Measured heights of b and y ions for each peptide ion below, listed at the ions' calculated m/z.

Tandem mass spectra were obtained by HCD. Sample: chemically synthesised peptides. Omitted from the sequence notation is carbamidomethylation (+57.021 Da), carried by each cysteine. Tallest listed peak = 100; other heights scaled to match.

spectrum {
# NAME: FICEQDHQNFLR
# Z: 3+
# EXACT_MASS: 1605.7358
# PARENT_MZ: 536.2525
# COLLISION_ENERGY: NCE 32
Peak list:
moz 1186.560; h 3; assignment y9
moz 1172.479; h 3; assignment b9
moz 1057.517; h 8; assignment y8
moz 929.459; h 14; assignment y7
moz 814.432; h 18; assignment y6
moz 730.341; h 17; assignment y11^2+
moz 677.373; h 19; assignment y5
moz 673.799; h 100; assignment y10^2+
moz 593.784; h 10; assignment y9^2+
moz 549.314; h 11; assignment y4
moz 529.262; h 5; assignment y8^2+
moz 465.233; h 1; assignment y7^2+
moz 435.271; h 4; assignment y3
moz 407.720; h 7; assignment y6^2+
moz 288.203; h 4; assignment y2
moz 261.160; h 7; assignment b2
moz 175.119; h 12; assignment y1
}

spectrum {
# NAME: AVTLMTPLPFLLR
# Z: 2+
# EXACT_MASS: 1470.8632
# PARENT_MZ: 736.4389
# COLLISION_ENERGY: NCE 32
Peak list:
moz 1301.765; h 8; assignment y11
moz 1200.717; h 12; assignment y10
moz 1087.633; h 49; assignment y9
moz 956.593; h 62; assignment y8
moz 855.545; h 100; assignment y7
moz 758.492; h 4; assignment y6
moz 645.408; h 15; assignment y5
moz 617.333; h 1; assignment b6
moz 516.285; h 2; assignment b5
moz 478.800; h 2; assignment y8^2+
moz 385.245; h 9; assignment b4
moz 288.203; h 1; assignment y2
moz 272.160; h 26; assignment b3
moz 175.119; h 7; assignment y1
moz 171.113; h 13; assignment b2
}

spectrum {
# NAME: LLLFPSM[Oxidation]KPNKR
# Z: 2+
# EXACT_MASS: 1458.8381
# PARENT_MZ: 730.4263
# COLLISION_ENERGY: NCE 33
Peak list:
moz 1233.677; h 9; assignment y10
moz 1120.593; h 17; assignment y9
moz 973.525; h 83; assignment y8
moz 876.472; h 8; assignment y7
moz 789.440; h 4; assignment y6
moz 673.884; h 4; assignment y11^2+
moz 642.405; h 6; assignment y5
moz 617.342; h 13; assignment y10^2+
moz 560.800; h 36; assignment y9^2+
moz 514.310; h 17; assignment y4
moz 487.266; h 58; assignment y8^2+
moz 438.740; h 4; assignment y7^2+
moz 340.259; h 55; assignment b3
moz 303.214; h 2; assignment y2
moz 227.175; h 100; assignment b2
moz 175.119; h 23; assignment y1
}

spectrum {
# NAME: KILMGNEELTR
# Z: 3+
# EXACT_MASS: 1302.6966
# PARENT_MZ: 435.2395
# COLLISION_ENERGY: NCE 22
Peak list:
moz 915.460; h 7; assignment b8
moz 818.400; h 3; assignment y7
moz 786.418; h 17; assignment b7
moz 761.379; h 1; assignment y6
moz 657.375; h 15; assignment b6
moz 647.336; h 15; assignment y5
moz 543.332; h 13; assignment b5
moz 531.766; h 2; assignment y9^2+
moz 518.293; h 52; assignment y4
moz 486.311; h 25; assignment b4
moz 475.224; h 6; assignment y8^2+
moz 458.234; h 2; assignment b8^2+
moz 409.704; h 2; assignment y7^2+
moz 393.713; h 8; assignment b7^2+
moz 389.251; h 100; assignment y3
moz 381.193; h 3; assignment y6^2+
moz 355.270; h 26; assignment b3
moz 329.191; h 2; assignment b6^2+
moz 324.172; h 2; assignment y5^2+
moz 276.167; h 46; assignment y2
moz 272.170; h 1; assignment b5^2+
moz 259.650; h 1; assignment y4^2+
moz 242.186; h 6; assignment b2
moz 195.129; h 7; assignment y3^2+
moz 175.119; h 11; assignment y1
}